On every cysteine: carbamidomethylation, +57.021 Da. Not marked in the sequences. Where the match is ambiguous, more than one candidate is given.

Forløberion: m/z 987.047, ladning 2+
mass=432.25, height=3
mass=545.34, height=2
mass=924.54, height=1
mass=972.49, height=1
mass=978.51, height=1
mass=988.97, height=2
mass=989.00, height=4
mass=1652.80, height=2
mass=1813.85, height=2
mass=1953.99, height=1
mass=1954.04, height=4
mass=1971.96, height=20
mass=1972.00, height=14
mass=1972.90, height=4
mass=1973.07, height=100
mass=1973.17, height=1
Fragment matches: -
Top hit: unidentified
Neutral mass: 1972.079 Da

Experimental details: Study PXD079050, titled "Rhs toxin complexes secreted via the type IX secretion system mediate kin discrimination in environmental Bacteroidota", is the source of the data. The biological material was derived from Chryseobacterium nematophagum. Cleavage enzyme: trypsin. The instrument was timsTOF HT.